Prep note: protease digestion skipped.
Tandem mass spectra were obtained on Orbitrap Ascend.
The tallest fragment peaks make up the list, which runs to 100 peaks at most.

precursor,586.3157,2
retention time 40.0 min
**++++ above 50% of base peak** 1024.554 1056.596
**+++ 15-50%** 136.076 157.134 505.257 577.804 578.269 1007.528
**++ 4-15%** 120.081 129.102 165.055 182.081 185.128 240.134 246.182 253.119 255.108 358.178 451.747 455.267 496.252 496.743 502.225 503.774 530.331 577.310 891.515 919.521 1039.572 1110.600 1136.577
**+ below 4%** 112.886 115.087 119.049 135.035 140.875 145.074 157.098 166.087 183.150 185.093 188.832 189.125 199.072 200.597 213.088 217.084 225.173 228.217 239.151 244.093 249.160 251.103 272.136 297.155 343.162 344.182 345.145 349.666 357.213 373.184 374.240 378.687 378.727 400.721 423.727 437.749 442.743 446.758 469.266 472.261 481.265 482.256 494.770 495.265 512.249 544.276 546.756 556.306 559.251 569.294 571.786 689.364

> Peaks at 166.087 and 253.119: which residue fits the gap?
The residue matching the gap of 87.032 is serine (S), residue mass 87.032.

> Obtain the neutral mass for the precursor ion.
The calculation (m/z − 1.00728) × 2 returns 1170.617 Da.

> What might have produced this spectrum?
DRISRKYSF
Reliability: secure

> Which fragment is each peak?
  120.08 F immonium
  136.08 Y immonium
  166.09 y1
  253.12 y2
  255.11 b2-NH3
  272.14 b2
  378.73 b6^2
  451.75 b7-NH3^2
  494.77 b8-H2O^2
  495.27 b8-NH3^2
  503.77 b8^2
  544.28 y4
  577.31 precursor-H2O^2
  577.80 precursor-NH3^2
  891.52 a7
  919.52 b7
  1039.57 y8-NH3
  1056.60 y8

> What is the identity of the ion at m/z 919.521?
Peak m/z 919.521 -> b7: the first 7 residues (DRISRKY), charge 1+.